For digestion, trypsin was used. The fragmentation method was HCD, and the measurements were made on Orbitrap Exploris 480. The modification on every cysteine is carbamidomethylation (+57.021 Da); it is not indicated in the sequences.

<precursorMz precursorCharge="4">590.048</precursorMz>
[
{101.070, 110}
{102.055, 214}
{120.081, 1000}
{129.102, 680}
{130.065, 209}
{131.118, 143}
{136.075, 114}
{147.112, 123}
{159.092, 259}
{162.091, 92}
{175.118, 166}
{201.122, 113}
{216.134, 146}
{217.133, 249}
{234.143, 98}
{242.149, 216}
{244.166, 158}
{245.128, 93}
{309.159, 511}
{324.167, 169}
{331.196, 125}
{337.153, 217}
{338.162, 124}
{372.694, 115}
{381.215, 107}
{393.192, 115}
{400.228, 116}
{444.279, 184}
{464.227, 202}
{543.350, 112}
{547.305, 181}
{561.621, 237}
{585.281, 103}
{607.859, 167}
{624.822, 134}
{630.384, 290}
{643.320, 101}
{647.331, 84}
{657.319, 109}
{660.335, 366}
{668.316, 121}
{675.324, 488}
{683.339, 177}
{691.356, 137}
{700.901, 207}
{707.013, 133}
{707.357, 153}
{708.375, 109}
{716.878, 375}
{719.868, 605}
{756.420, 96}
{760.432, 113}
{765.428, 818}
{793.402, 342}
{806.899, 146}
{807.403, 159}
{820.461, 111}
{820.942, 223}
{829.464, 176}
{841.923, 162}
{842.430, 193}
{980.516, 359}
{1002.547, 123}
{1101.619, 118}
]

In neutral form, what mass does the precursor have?
The value is 2356.163 Da, the product of (m/z − 1.00728) and 4.

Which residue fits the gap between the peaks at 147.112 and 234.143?
The gap is 87.031, which matches serine (S), residue mass 87.032.

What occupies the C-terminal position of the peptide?
Lysine [K].

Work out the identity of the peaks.
120.08 (immonium F), 129.10 (y1-18), 719.87 (y13^2), 675.32 (b5), 980.52 (y8), 793.40 (y14^2), 159.09 (immonium W), 561.62 (y15^3), 102.06 (immonium E), 842.43 (y15^2 M+1), 841.92 (y15^2), 216.13 (b2), 691.36 (y12^2), 338.16 (b5^2), 147.11 (y1), 101.07 (immonium Q), 657.32 (b5-18), 381.22 (y3), 234.14 (y2), 245.13 (b4^2), 647.33 (a5)

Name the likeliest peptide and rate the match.
- KSSWWPFGGESKPQFNIFSK [99%]
Apparently also in the isolation window: SPDDERKQIVTVEGGLSVISPK/4 at m/z 589.32, with 244.17 (y2), 331.20 (y3), 444.28 (y4), 543.35 (y5), 630.38 (y6)